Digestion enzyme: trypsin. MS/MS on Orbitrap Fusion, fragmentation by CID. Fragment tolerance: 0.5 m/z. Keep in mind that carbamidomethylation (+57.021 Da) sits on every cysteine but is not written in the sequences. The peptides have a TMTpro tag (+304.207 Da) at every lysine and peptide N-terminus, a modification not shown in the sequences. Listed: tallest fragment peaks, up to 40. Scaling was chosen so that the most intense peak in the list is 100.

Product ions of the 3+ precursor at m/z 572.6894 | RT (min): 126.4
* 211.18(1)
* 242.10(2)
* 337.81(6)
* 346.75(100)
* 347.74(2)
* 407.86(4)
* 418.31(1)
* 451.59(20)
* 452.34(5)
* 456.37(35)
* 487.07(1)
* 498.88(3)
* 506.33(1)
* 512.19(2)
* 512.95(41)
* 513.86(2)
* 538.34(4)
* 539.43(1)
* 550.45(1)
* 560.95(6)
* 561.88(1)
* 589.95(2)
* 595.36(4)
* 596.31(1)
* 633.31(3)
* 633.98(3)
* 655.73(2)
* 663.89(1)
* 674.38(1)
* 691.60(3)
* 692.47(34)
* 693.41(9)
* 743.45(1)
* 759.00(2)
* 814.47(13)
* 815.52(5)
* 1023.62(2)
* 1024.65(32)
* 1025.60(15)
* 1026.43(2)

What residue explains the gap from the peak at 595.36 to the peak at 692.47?
The spacing comes out at 97.11. That corresponds to proline (P), residue mass 97.05.

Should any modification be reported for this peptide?
No modification to report.

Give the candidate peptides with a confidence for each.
{"LPLDAPLPGSK": "99%"}

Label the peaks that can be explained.
346.75: y4^2+, 512.95: b7^2+, 456.37: b6^2+, 692.47: y4, 1024.65: b7, 451.59: y6^2+, 1025.60: b7 isotope, 814.47: b5, 693.41: y4 isotope, 815.52: b5 isotope, 595.36: y3, 538.34: y2, 407.86: b5^2+, 633.31: b10^2+, 743.45: b4, 596.31: y3 isotope, 418.31: b1, 539.43: y2 isotope

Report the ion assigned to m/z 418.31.
m/z 418.31 is due to b1, that is, the first residue (L), charge 1+.

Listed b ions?
b1, b4, b5, b6, b7 and b10.

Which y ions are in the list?
y2, y3, y4 and y6.

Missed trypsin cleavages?
No, none.